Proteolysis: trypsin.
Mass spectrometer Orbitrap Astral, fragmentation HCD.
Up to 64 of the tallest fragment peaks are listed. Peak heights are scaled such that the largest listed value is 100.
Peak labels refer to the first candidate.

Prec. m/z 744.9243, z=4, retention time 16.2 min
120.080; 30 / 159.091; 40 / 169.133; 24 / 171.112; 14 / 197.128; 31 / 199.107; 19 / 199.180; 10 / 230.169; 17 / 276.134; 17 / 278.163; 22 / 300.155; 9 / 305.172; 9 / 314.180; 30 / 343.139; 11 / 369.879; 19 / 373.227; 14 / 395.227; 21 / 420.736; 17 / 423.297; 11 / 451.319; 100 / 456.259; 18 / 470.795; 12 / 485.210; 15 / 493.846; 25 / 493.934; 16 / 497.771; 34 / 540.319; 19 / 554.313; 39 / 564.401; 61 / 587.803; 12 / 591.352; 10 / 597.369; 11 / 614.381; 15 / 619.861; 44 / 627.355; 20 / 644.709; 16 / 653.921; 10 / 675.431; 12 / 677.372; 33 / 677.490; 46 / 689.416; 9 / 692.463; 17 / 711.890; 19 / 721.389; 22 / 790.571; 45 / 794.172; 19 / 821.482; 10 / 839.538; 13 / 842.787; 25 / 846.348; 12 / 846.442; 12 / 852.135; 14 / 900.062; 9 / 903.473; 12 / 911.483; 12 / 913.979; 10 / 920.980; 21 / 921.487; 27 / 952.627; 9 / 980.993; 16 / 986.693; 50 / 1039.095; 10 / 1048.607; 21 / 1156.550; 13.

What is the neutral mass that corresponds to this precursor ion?
2975.668 Da, calculated as (m/z − 1.00728) × 4.

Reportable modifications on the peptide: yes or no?
Yes, the following: a TMTpro tag on the N-terminus and a TMTpro tag on K21.

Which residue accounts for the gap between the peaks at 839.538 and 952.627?
Observed 113.089, residue mass 113.084, matched to leucine or isoleucine (L/I).

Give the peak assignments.
ion	m/z
F immonium	120.080
W immonium	159.091
int AV	171.112
int FQ	276.134
int DIA	300.155
b3-H2O²⁺	305.172
b3²⁺	314.180
b5²⁺	420.736
y1	451.319
b6²⁺	456.259
b7-H2O²⁺	497.771
b8-H2O²⁺	554.313
y2	564.401
b9²⁺	619.861
b3	627.355
y3-NH3	675.431
b10²⁺	677.372
y3	692.463
b11-H2O²⁺	711.890
y4	839.538
b14²⁺	920.980
b14²⁺ 13C	921.487
y5	952.627

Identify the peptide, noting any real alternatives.
(+304.21)-HNAVNATLIDSWVDIAIFQLK(+304.21)
How sure: very high, 99%

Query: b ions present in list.
b3, b5, b6, b9, b10 and b14.

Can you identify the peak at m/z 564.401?
What appears at m/z 564.401 is y2, namely the last 2 residues (LK), charge 1+.

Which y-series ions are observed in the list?
y1, y2, y3, y4 and y5.